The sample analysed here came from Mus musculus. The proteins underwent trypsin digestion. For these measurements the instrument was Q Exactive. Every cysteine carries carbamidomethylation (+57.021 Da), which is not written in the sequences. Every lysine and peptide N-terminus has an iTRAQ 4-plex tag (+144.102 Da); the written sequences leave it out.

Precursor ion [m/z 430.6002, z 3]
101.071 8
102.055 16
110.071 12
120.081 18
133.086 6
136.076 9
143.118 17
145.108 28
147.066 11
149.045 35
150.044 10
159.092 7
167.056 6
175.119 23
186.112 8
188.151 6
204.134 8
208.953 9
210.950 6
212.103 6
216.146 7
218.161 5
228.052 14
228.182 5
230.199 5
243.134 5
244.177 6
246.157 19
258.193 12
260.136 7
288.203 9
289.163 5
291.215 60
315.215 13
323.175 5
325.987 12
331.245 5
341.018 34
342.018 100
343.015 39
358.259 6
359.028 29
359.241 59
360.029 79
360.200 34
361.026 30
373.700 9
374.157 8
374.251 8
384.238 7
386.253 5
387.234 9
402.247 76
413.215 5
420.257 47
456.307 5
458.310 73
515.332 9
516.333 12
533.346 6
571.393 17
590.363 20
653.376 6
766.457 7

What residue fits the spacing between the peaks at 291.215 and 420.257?
The residue matching the gap of 129.042 is glutamate (E), residue mass 129.043.

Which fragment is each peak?
291.215 -> y1 +K; 420.257 -> y2 +E; 533.346 -> y3 +L; 590.363 -> y4 +G; 246.157 -> b1 +T; 359.241 -> b2 +L; 458.310 -> b3 +V; 571.393 -> b4 +L; 402.247 -> y2-H2O; 515.332 -> y3-H2O; 218.161 -> a1; 331.245 -> a2; 102.055 -> imm. E; 145.108 -> whole tag

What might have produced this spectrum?
- TLVLEGLEK, 0.99

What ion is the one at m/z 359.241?
m/z 359.241 is due to b2, that is, the first 2 residues (TL), charge 1+.

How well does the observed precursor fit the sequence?
Compared with the calculated m/z (430.6021), the error amounts to -4.5 ppm.

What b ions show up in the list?
b1, b2, b3 and b4.